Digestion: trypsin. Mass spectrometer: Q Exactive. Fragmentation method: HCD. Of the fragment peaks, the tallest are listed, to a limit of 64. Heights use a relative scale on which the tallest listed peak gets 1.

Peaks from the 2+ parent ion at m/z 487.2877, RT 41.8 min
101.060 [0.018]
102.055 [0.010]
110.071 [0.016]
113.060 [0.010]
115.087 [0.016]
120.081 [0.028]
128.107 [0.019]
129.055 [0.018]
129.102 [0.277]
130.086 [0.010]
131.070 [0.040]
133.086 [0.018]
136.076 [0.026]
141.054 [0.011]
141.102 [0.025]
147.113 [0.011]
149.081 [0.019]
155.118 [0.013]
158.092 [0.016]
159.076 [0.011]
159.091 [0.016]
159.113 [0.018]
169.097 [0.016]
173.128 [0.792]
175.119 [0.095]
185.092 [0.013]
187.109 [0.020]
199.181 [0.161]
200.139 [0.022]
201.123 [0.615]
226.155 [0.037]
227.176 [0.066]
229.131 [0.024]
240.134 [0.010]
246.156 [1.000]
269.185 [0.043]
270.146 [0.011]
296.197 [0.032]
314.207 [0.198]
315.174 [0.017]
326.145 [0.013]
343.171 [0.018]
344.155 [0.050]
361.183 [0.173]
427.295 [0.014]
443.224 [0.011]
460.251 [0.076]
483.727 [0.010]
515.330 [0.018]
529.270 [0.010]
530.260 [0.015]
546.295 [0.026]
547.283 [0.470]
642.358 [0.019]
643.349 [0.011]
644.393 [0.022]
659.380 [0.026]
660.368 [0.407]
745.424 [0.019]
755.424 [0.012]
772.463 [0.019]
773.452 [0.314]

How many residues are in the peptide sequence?
9 amino acid residues.

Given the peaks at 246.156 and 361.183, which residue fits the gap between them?
The spacing of 115.027 matches asparagine (N) with deamidation, whose residue mass is 115.027.

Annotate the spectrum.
{"y1 +R": 175.119, "y2 +A": 246.156, "y3 +N[Deamidated]": 361.183, "y4 +V": 460.251, "y5 +S": 547.283, "y6 +L": 660.368, "y7 +L": 773.452, "b2 +SL": 201.123, "b3 +L": 314.207, "b4 +L": 427.295, "y1-NH3": 158.092, "y2-NH3": 229.131, "y3-H2O": 343.171, "y3-NH3": 344.155, "y4-NH3": 443.224, "y5-H2O": 529.270, "y5-NH3": 530.260, "y6-H2O": 642.358, "b3-H2O": 296.197, "a2": 173.128, "internal SV-CO": 159.113, "internal SV-H2O": 169.097, "internal SV": 187.109, "internal LL-CO": 199.181, "internal LL": 227.176}

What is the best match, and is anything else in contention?
SLLLSVN[Deamidated]AR, confident, 99%